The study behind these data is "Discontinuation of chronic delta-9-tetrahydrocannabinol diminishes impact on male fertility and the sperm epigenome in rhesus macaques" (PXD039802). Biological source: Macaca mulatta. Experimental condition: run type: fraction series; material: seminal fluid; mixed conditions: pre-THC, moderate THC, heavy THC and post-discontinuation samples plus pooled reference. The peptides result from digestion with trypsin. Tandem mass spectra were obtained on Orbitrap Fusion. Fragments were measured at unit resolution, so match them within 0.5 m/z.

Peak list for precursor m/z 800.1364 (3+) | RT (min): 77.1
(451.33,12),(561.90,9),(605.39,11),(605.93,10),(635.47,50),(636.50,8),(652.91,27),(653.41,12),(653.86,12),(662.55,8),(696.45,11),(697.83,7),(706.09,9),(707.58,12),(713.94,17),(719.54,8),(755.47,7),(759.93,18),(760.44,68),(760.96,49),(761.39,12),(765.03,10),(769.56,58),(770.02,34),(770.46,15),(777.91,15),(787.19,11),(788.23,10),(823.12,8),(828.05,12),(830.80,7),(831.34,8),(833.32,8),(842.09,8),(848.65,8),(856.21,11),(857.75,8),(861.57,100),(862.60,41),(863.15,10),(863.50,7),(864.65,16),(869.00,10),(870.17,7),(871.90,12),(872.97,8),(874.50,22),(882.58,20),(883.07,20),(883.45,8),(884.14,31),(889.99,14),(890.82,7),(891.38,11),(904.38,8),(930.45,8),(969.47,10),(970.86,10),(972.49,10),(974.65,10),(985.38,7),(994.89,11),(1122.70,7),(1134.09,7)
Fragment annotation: 451.33 is y1, 561.90 is b8(2+), 605.39 is b9(2+), 635.47 is y3, 636.50 is y3+i, 707.58 is y10(2+), 760.44 is b12-18(2+), 769.56 is b12(2+), 828.05 is y13(2+), 857.75 is b5, 861.57 is y5, 862.60 is y5+i, 882.58 is b14(2+), 974.65 is b16(2+), 1122.70 is b8
Sequences that fit:
#1 (+304.21)-VQVLLGAHSLSQPEPSK(+304.21)	0.99
Modifications: a TMTpro tag on the N-terminus and a TMTpro tag on K17
Chemical formula: C95[13C]14H182N24[15N]4O31
Error: -0.1 ppm
Explained intensity: 41%
Bonds covered: 8 of 16
From protein: Complement factor D (CFD, F6YBP7)
Position in protein: 83-99
Neutral mass: 2397.387 Da